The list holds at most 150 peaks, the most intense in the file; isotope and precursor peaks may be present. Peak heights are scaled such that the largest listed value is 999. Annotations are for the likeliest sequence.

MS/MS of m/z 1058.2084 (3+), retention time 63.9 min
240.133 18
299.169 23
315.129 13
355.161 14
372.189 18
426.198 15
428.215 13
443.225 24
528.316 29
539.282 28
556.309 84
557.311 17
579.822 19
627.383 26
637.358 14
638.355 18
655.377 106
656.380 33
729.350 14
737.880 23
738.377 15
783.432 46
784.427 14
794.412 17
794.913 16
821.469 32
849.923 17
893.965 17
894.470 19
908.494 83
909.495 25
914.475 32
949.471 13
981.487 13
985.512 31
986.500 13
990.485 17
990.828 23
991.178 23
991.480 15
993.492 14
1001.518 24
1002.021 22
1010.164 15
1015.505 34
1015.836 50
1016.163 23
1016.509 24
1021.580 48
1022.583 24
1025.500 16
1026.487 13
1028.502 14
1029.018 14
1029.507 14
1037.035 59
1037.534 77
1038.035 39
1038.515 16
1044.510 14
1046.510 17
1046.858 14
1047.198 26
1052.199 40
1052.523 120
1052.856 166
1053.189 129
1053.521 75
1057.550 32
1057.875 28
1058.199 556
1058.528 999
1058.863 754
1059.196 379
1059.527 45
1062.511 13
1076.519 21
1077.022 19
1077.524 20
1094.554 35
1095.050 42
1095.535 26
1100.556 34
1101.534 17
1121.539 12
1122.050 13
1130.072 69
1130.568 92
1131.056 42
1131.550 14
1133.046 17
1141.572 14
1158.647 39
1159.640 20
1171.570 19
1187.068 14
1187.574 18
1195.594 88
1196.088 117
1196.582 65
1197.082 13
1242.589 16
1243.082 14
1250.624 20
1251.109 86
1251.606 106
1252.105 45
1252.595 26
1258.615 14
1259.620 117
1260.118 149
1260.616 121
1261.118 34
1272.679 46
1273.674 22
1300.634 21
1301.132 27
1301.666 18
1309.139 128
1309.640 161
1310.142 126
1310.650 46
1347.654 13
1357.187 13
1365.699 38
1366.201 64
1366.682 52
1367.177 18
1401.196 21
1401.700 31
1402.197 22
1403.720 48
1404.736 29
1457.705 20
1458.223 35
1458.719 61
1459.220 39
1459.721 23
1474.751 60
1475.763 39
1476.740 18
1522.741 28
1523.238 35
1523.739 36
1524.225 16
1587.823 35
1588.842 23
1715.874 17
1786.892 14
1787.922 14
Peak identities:
821.469 → y7
908.494 → y8 +S
1021.580 → y9 +L
1158.647 → y10 +H
579.822 → y10++
1272.679 → y11 +N
1403.720 → y12 +M
1474.751 → y13 +A
737.880 → y13++
1587.823 → y14 +L
794.412 → y14++
1715.874 → y15 +Q
893.965 → y16++ +A
1001.518 → y18++ +SQ
1037.035 → y19++ +A
1094.554 → y20++ +D
1130.072 → y21++ +A
1195.594 → y22++ +M
1259.620 → y23++ +Q
1309.139 → y24++ +V
1365.699 → y25++ +L
1401.196 → y26++ +A
1522.741 → y28++ +EN
1015.505 → y28+++
372.189 → b3 +KEN
443.225 → b4 +A
556.309 → b5 +L
655.377 → b6 +V
783.432 → b7 +Q
914.475 → b8 +M
985.512 → b9 +A
1100.556 → b10 +D
1171.570 → b11 +A
1258.615 → b12 +S
1457.705 → b14 +QA
729.350 → b14++
849.923 → b16++ +QL
1076.519 → b20++
1133.046 → b21++ +L
949.471 → y17-NH3++
1028.502 → y19-NH3++
1121.539 → y21-NH3++
1187.068 → y22-NH3++
1250.624 → y23-H2O++
1251.109 → y23-NH3++
1300.634 → y24-NH3++
1357.187 → y25-NH3++
240.133 → b2-H2O
355.161 → b3-NH3
426.198 → b4-NH3
539.282 → b5-NH3
637.358 → b6-H2O
638.355 → b6-NH3
1476.740 → b27-NH3++
528.316 → a5
627.383 → a6
1052.199 → parent-H2O+++
1052.523 → parent-NH3+++
1058.199 → parent+++
299.169 → int(NAL)
315.129 → int(ENA)
428.215 → int(ENAL)
557.311 → b5 iso1
656.380 → b6 iso1
738.377 → y13++ iso1
794.913 → y14++ iso1
894.470 → y16++ iso1
909.495 → y8 iso1
1002.021 → y18++ iso1
1015.836 → y28+++ iso1
1016.163 → y28+++ iso2
1022.583 → y9 iso1
1037.534 → y19++ iso1
1038.035 → y19++ iso2
1052.856 → parent-NH3+++ iso1
1053.189 → parent-NH3+++ iso2
1053.521 → parent-NH3+++ iso3
1058.528 → parent+++ iso1
1058.863 → parent+++ iso2
1059.196 → parent+++ iso3
1077.022 → b20++ iso1
1077.524 → b20++ iso2
1095.050 → y20++ iso1
1122.050 → y21-NH3++ iso1
1130.568 → y21++ iso1
1187.574 → y22-NH3++ iso1
1196.088 → y22++ iso1
1196.582 → y22++ iso2
1197.082 → y22++ iso3
1251.606 → y23-NH3++ iso1
1252.105 → y23-NH3++ iso2
1260.118 → y23++ iso1
1260.616 → y23++ iso2
1261.118 → y23++ iso3
1273.674 → y11 iso1
1301.132 → y24-NH3++ iso1
1309.640 → y24++ iso1
1310.142 → y24++ iso2
1310.650 → y24++ iso3
1366.201 → y25++ iso1
1401.700 → y26++ iso1
1402.197 → y26++ iso2
1475.763 → y13 iso1
1523.238 → y28++ iso1
1523.739 → y28++ iso2
Rank 1: KENALVQMADASQAQLAMNHLSGQRLYGK (confident, 99%)
Precursor error: +3.7 ppm | Intensity explained: 88% | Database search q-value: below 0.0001 | Source protein: Polypyrimidine tract-binding protein 3 (Ptbp3, Q8BHD7) | Stretches of unproven order: E2-N3, G23-K29

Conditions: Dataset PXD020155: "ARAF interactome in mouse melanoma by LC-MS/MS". Organism: Mus musculus. Sample conditions: strain: NRAS-mutated mouse melanoma cells; material: cultured melanoma cells; medium: HAM F-12 with 10% fetal bovine serum; extract: anti-ARAF immunoprecipitation, on-bead tryptic digest. The digest was prepared with trypsin. The measurements used Q Exactive HF-X as the mass spectrometer and HCD for fragmentation.